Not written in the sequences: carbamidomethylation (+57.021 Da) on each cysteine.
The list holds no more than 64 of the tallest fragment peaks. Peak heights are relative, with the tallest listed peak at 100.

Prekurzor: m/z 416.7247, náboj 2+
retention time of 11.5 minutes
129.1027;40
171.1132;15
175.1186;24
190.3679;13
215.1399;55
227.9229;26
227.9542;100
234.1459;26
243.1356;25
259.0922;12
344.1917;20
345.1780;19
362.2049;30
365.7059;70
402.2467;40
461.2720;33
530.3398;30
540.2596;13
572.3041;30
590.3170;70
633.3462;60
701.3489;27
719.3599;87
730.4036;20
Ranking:
  LEEVQSK (confidence 0.99)
Modifications: none
Calculated monoisotopic mass: 831.4338 Da
Mass error: +1.3 ppm
Share of listed intensity explained: 54%
Bond coverage: 5 of 6
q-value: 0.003
Protein match: N-acetylgalactosamine kinase (Galk2, Q68FH4)
Measured neutral mass: 831.435 Da
Order taken from the database: S6-K7
Peak assignments: y(1)-H2O at 129.1027, a(2) at 215.1399, y(2) at 234.1459, b(2) at 243.1356, EE internal at 259.0922, y(3)-H2O at 344.1917, y(3)-NH3 at 345.1780, y(3) at 362.2049, y(4) at 461.2720, y(5)-H2O at 572.3041, y(5) at 590.3170, y(6)-H2O at 701.3489, y(6) at 719.3599

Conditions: Organisms in this study: Mus musculus and Heterocephalus glaber. The sample: extract: in-gel tryptic digest. The proteins had been digested by trypsin. Spectra were recorded on Orbitrap Exploris 480 using HCD fragmentation.